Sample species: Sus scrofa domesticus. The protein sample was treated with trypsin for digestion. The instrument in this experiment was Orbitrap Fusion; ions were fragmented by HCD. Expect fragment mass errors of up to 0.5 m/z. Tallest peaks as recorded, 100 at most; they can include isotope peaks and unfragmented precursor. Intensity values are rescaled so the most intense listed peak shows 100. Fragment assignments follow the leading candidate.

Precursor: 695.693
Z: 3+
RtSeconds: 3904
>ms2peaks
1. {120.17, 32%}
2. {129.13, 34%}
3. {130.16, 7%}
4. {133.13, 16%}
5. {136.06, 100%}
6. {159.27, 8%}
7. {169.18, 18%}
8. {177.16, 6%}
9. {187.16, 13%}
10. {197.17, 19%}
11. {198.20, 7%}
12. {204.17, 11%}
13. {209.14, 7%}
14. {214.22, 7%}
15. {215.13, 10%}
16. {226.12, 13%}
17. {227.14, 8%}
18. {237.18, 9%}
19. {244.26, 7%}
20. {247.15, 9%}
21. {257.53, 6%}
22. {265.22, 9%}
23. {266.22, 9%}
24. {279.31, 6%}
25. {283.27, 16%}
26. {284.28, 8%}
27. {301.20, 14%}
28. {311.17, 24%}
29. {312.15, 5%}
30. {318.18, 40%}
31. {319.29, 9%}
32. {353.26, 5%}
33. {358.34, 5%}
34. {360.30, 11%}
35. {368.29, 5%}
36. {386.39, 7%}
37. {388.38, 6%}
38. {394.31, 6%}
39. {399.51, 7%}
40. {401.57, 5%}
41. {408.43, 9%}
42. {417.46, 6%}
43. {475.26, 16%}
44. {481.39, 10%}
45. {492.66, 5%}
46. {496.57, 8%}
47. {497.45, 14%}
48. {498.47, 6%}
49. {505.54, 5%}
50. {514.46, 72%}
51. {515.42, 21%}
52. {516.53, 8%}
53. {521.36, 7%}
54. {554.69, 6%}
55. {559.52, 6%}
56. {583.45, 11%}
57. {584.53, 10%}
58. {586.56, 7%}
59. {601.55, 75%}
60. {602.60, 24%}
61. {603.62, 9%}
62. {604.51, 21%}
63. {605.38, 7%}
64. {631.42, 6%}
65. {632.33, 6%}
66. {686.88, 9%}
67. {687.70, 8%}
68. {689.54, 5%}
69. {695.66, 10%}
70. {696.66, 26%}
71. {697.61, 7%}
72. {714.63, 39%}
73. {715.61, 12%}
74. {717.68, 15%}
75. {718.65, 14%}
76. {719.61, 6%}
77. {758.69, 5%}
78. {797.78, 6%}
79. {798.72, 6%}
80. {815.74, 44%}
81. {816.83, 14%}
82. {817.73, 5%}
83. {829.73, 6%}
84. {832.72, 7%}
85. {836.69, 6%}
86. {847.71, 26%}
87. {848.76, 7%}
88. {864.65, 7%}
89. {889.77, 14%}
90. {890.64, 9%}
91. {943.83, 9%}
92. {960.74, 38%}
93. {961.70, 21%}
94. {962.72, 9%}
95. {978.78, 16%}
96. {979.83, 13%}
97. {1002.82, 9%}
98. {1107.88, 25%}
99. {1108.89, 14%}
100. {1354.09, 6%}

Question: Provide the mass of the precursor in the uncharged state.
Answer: A neutral mass of 2084.057 Da follows from (m/z − 1.00728) × 3.

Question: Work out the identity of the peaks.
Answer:
136.06: immonium Y
601.55: y6+
514.46: y5+
815.74: y8+
318.18: y3+
714.63: y7+
960.74: b8+
120.17: immonium F
847.71: b7+
1107.88: b9+
602.60: y6+ isotope
515.42: y5+ isotope
961.70: b8+ isotope
978.78: y9+
497.45: y5-NH3+
816.83: y8+ isotope
1108.89: b9+ isotope
979.83: y9+ isotope
715.61: y7+ isotope
204.17: y2+
408.43: y8++
496.57: y5-H2O+
848.76: b7+ isotope
244.26: b2+
586.56: b5-NH3+
417.46: y4+
498.47: y5-NH3+ isotope
798.72: y8-NH3+
797.78: y8-H2O+

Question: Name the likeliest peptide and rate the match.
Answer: DKPVYDELFYTLSPVNGK
Conf.: confident

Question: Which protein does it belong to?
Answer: EH domain containing 4 (EHD4, A0A4X1V093), residues 447 to 464.

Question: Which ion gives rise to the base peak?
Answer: The annotation at m/z 136.06 is immonium Y, which stands for the immonium ion of tyrosine.

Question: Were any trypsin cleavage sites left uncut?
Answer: No, none.